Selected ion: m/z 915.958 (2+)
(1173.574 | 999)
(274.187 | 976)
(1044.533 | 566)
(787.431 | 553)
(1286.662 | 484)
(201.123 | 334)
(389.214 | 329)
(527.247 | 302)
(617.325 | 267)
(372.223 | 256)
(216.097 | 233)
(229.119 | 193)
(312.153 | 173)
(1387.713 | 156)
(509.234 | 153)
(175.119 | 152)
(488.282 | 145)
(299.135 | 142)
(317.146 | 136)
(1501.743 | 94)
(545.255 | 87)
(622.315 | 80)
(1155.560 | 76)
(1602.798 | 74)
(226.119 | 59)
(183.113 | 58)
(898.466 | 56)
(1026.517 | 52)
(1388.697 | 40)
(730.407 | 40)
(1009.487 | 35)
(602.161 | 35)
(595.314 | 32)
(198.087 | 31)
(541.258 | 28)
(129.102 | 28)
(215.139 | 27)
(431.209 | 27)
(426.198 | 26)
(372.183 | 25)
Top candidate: EVTNTLEEQGLEVDVR (confidence 0.99)
Mods: none; Molecular formula: C76H127N21O31; Calculated mass: 1829.9007 Da; Backbone bonds with an ion: 13 of 15; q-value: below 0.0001; Source protein: Multifunctional fusion protein (rpoA, A0A060HJ87)
Assignments:
  175.119 y1
  198.087 internal TN-18
  201.123 a2
  215.139 internal TL
  216.097 internal TN
  229.119 b2
  274.187 y2
  299.135 internal TNT-18
  312.153 b3-18
  317.146 internal TNT
  389.214 y3
  426.198 b4-18
  488.282 y4
  527.247 b5-18
  545.255 b5
  617.325 y5
  730.407 y6
  787.431 y7
  898.466 y8-17
  1026.517 y9-18
  1044.533 y9
  1155.560 y10-18
  1173.574 y10
  1286.662 y11
  1387.713 y12
  1501.743 y13
  1602.798 y14

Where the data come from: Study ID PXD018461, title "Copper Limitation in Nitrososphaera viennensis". Species sampled: Nitrososphaera viennensis EN76. Sample conditions: strain: EN76; material: cells; treatment: copper limitation (TETA chelator); time: 13 days; extract: TRIzol protein extract. Protease for the digest: trypsin. Acquisition was done on Q Exactive Plus. Where isotope peaks gave a fragment's charge, it was converted to its singly charged m/z.